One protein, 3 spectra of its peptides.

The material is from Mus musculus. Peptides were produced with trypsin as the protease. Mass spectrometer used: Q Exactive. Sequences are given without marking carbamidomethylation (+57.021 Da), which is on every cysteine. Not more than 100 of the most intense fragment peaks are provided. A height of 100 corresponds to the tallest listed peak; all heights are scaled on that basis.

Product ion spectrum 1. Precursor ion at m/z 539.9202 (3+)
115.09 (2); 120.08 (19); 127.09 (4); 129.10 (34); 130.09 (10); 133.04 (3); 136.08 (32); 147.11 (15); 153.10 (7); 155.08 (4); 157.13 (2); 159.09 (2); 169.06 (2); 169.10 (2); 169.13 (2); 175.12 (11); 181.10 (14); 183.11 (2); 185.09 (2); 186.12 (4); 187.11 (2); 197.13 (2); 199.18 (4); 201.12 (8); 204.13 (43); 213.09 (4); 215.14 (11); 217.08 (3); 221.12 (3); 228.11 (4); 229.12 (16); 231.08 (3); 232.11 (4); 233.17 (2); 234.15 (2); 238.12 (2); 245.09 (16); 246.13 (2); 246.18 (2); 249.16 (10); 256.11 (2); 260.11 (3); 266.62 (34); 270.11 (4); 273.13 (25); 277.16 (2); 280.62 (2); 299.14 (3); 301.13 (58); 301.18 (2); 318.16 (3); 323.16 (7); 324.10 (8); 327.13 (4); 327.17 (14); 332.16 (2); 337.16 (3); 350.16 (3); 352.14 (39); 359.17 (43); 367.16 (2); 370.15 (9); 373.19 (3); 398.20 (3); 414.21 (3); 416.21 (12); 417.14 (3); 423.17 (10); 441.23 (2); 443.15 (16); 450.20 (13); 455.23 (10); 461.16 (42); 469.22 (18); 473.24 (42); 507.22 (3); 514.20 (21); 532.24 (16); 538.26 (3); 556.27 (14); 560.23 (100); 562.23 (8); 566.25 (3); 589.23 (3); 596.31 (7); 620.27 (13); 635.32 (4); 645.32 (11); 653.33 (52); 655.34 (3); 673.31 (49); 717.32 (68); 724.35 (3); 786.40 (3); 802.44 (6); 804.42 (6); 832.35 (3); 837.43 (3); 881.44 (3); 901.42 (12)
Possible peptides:
1. HYCVILDPM(ox)GPDGK	99%
Ions assigned:
| m/z | ion |
|---|---|
| 147.11 | y1 |
| 204.13 | y2 |
| 416.21 | y4 |
| 473.24 | y5 |
| 620.27 | y6 |
| 717.32 | y7 |
| 359.17 | y7²⁺ |
| 832.35 | y8 |
| 301.13 | b2 |
| 461.16 | b3 |
| 231.08 | b3²⁺ |
| 560.23 | b4 |
| 280.62 | b4²⁺ |
| 673.31 | b5 |
| 337.16 | b5²⁺ |
| 786.40 | b6 |
| 901.42 | b7 |
| 129.10 | y1-H2O |
| 130.09 | y1-NH3 |
| 186.12 | y2-H2O |
| 187.11 | y2-NH3 |
| 398.20 | y4-H2O |
| 455.23 | y5-H2O |
| 228.11 | y5-H2O²⁺ |
| 556.27 | y6-CH4SO |
| 653.33 | y7-CH4SO |
| 327.17 | y7-CH4SO²⁺ |
| 350.16 | y7-H2O²⁺ |
| 881.44 | y9-CH4SO |
| 443.15 | b3-H2O |
| 273.13 | a2 |
| 532.24 | a4 |
| 645.32 | a5 |
| 127.09 | GP-CO internal |
| 155.08 | GP internal |
| 185.09 | DP-CO internal |
| 201.12 | LD-CO internal |
| 213.09 | DP internal |
| 229.12 | LD internal |
| 232.11 | CV-CO internal |
| 245.09 | PM(ox) internal |
| 260.11 | CV internal |
| 270.11 | GPD internal |
| 324.10 | YC internal |
| 327.13 | GPDG internal |
| 373.19 | CVI internal |
| 417.14 | DPM(ox)G internal |
| 423.17 | YCV internal |
| 514.20 | PM(ox)GPD internal |
| 133.04 | imm. C(cam) |
| 136.08 | imm. Y |

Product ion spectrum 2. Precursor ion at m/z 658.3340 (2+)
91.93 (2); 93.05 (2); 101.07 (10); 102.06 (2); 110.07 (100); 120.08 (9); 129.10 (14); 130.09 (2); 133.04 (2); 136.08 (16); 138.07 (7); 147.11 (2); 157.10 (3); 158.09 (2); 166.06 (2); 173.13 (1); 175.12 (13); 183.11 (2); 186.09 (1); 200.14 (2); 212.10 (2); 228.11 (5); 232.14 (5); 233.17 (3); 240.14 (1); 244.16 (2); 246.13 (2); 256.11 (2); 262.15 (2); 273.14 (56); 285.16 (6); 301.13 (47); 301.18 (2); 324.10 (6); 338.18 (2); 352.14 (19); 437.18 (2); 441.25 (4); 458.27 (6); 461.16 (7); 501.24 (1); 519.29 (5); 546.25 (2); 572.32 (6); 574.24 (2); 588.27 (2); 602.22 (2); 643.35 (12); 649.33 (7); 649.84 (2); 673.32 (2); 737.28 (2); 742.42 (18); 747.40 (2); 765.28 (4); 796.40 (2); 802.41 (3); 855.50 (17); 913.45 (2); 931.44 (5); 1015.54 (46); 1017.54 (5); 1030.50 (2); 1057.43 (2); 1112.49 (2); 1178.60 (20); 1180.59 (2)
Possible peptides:
1. HYCIVANPVSR	99%
Ions assigned:
| m/z | ion |
|---|---|
| 175.12 | y1 |
| 262.15 | y2 |
| 458.27 | y4 |
| 572.32 | y5 |
| 643.35 | y6 |
| 742.42 | y7 |
| 855.50 | y8 |
| 1015.54 | y9 |
| 1178.60 | y10 |
| 301.13 | b2 |
| 461.16 | b3 |
| 574.24 | b4 |
| 673.32 | b5 |
| 158.09 | y1-NH3 |
| 441.25 | y4-NH3 |
| 273.14 | a2 |
| 546.25 | a4 |
| 649.33 | parent-H2O²⁺ |
| 186.09 | AN internal |
| 212.10 | NP internal |
| 285.16 | VAN internal |
| 324.10 | YC internal |
| 437.18 | YCI internal |
| 110.07 | imm. H |
| 133.04 | imm. C(cam) |
| 136.08 | imm. Y |

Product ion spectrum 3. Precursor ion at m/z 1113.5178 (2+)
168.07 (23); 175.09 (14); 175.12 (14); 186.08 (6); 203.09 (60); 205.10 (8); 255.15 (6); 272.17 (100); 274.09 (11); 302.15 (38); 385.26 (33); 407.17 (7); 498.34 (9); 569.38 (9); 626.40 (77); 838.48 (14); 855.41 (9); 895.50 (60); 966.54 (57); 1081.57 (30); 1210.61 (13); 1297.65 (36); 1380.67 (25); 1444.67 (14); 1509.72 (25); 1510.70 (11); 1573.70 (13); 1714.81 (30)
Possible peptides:
1. MAVFGFEM(ox)SEDAGPDGALLPR	99%
Ions assigned:
| m/z | ion |
|---|---|
| 175.12 | y1 |
| 272.17 | y2 |
| 385.26 | y3 |
| 498.34 | y4 |
| 569.38 | y5 |
| 626.40 | y6 |
| 838.48 | y8 |
| 895.50 | y9 |
| 966.54 | y10 |
| 1081.57 | y11 |
| 1210.61 | y12 |
| 1297.65 | y13 |
| 1444.67 | y14 |
| 1573.70 | y15 |
| 203.09 | b2 |
| 302.15 | b3 |
| 255.15 | y2-NH3 |
| 1380.67 | y14-CH4SO |
| 1509.72 | y15-CH4SO |
| 175.09 | a2 |
| 205.10 | FG internal |

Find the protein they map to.
Major vault protein (Mvp, Q9EQK5).

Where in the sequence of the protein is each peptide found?
HYCIVANPVSR (57-67), HYCVILDPMGPDGK (280-293), MAVFGFEMSEDAGPDGALLPR (601-621).

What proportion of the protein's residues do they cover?
The protein has 861 residues and they cover 46 of them (5%).